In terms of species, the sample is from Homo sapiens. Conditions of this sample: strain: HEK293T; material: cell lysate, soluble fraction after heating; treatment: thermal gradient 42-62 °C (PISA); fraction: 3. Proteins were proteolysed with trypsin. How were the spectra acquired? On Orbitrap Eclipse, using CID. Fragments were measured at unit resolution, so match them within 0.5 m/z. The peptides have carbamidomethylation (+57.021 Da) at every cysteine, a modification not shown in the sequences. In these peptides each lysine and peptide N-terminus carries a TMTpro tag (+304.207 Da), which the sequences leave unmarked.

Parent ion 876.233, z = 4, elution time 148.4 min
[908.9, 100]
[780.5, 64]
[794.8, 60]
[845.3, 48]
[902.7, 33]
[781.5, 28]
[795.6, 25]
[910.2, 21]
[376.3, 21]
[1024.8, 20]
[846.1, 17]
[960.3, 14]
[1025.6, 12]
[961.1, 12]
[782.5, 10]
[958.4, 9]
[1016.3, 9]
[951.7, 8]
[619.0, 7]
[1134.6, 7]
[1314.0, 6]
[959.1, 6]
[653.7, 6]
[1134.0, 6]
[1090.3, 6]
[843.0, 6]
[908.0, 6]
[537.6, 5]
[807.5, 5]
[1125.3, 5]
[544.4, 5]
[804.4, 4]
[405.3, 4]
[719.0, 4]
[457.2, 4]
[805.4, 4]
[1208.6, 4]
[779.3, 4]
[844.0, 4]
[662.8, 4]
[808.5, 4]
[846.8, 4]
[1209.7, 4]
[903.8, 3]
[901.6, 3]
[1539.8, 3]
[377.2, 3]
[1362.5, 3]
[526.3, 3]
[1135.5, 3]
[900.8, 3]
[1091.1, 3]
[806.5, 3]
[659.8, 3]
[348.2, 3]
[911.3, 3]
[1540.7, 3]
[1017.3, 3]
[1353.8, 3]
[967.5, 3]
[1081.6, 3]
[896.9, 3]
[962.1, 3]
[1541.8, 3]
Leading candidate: APPPLPPVYSMETETPTAEDIQLLKR
P(correct): 0.90
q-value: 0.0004; Species: Homo sapiens; Precursor neutral mass: 3500.903 Da
Ions assigned: 794.8 y11²⁺, 845.3 y12²⁺, 960.3 y14²⁺, 1024.8 y15²⁺, 1090.3 y16²⁺, 376.3 b1, 780.5 b5, 843.0 b13²⁺, 958.4 b15²⁺, 348.2 a1, 377.2 b1 13C, 781.5 b5 13C